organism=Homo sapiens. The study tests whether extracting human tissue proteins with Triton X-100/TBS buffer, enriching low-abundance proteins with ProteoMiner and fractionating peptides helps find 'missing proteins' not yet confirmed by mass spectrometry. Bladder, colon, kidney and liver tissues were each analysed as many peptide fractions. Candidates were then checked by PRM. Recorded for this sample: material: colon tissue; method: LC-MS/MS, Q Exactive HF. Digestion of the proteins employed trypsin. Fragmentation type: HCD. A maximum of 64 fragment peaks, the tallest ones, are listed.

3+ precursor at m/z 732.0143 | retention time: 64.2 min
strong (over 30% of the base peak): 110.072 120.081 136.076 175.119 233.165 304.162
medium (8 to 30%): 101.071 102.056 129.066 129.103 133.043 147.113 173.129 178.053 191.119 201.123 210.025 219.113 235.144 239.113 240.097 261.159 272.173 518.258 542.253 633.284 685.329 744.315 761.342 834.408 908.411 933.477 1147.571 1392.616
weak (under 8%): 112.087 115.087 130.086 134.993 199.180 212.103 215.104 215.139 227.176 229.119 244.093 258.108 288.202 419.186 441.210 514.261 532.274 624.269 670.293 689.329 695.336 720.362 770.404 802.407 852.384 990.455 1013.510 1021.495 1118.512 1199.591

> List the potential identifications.
IFTTTHTPNC(+57.02)LFQDVDER
Probability: 0.99

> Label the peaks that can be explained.
101.071 [Imm-Q] | 102.056 [Imm-E] | 110.072 [Imm-H] | 112.087 [Imm-R-NH3] | 120.081 [Imm-F] | 133.043 [Imm-C(cam)] | 175.119 [y(1)] | 212.103 [PN internal] | 215.104 [DV internal] | 233.165 [a(2)] | 239.113 [TH internal] | 244.093 [QD internal] | 261.159 [b(2)] | 304.162 [y(2)] | 419.186 [y(3)] | 441.210 [TTTH internal] | 518.258 [y(4)] | 633.284 [y(5)] | 744.315 [y(6)-NH3] | 761.342 [y(6)] | 802.407 [b(7)] | 908.411 [y(7)] | 1013.510 [b(9)] | 1021.495 [y(8)] | 1392.616 [y(11)]
Likely interfering peptide: AFVDVVNGEYVPR, 2+, precursor 732.88. Ions: 219.113 [b(2)] | 272.173 [y(2)] | 532.274 [b(5)] | 834.408 [y(7)] | 933.477 [y(8)] | 1147.571 [y(10)]